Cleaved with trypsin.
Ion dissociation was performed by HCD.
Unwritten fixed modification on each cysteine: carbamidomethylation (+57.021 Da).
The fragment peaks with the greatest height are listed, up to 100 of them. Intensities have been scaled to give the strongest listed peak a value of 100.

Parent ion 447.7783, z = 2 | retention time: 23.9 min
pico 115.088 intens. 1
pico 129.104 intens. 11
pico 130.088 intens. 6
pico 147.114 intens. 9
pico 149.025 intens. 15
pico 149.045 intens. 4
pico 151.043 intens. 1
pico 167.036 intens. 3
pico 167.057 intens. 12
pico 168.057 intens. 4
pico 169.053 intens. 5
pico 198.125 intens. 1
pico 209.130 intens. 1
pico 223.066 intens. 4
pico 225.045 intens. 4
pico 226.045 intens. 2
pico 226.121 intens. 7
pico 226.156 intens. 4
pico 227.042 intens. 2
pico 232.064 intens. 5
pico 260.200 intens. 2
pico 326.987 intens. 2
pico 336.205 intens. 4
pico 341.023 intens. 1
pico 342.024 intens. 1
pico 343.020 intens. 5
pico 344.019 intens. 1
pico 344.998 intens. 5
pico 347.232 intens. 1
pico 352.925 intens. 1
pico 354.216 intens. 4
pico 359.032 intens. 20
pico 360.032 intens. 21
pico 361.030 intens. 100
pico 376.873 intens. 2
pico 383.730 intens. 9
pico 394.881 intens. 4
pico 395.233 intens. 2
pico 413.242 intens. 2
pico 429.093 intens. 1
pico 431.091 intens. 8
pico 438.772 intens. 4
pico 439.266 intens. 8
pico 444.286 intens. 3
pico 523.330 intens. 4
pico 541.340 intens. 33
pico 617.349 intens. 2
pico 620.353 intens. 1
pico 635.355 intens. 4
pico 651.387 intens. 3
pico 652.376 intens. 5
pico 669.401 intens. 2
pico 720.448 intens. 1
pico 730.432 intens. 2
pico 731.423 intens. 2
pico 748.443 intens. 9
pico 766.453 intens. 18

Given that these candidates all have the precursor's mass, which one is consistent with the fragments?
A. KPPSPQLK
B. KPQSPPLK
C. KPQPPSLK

C, namely KPQPPSLK. Match counts for b and y ions: 8 for A, 10 for B and 12 for C.

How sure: 99%
Annotated peaks: 129.10 y1-H2O, 130.09 y1-NH3, 147.11 y1, 209.13 b2-NH3, 226.16 b2, 260.20 y2, 336.21 b3-H2O, 347.23 y3, 354.22 b3, 383.73 y7++, 395.23 internal-PPSL, 438.77 precursor-H2O++, 439.27 precursor-NH3++, 444.29 y4, 523.33 y5-H2O, 541.34 y5, 617.35 b6-H2O, 635.36 b6, 651.39 y6-H2O, 652.38 y6-NH3, 669.40 y6, 720.45 a7, 730.43 b7-H2O, 748.44 b7, 766.45 y7